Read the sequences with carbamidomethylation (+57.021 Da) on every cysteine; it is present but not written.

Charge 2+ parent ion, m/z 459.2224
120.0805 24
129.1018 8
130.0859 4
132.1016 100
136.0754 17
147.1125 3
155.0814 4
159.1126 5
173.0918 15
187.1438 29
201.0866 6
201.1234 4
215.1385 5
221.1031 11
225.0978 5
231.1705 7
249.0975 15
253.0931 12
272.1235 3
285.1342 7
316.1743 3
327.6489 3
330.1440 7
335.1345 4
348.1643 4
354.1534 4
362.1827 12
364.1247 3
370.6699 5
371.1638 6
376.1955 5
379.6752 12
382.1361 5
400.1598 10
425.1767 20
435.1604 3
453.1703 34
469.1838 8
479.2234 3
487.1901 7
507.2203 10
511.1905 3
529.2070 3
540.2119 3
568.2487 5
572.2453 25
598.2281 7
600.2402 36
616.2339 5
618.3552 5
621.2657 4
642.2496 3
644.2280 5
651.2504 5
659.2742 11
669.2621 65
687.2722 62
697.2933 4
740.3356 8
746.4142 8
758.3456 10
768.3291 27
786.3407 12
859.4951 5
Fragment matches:
* 120.0805 = immonium F
* 132.1016 = y1
* 173.0918 = a2
* 201.0866 = b2
* 225.0978 = int DH-CO
* 231.1705 = y2
* 253.0931 = int DH
* 285.1342 = int HF
* 335.1345 = b6-H2O++
* 364.1247 = int EDH-H2O
* 382.1361 = int EDH
* 400.1598 = int DHF
* 425.1767 = a4
* 435.1604 = b4-H2O
* 453.1703 = b4
* 487.1901 = int DHFS
* 529.2070 = int EDHF
* 572.2453 = a5
* 600.2402 = b5
* 659.2742 = a6
* 669.2621 = b6-H2O
* 687.2722 = b6
* 758.3456 = a7
* 768.3291 = b7-H2O
* 786.3407 = b7
First choice: AEDHFSVI (prob. 98%)
Modifications: none
Monoisotopic mass: 916.4290 Da
Intensity explained: 67%
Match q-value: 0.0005
Species: Homo sapiens

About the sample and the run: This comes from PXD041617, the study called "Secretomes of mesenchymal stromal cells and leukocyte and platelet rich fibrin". The material is from Homo sapiens. Conditions of this sample: material: L-PRF conditioned medium; extract: conditioned medium, 3 kDa ultrafiltration. Enzyme: trypsin. Precursors were fragmented using HCD; instrument: LTQ Orbitrap Elite.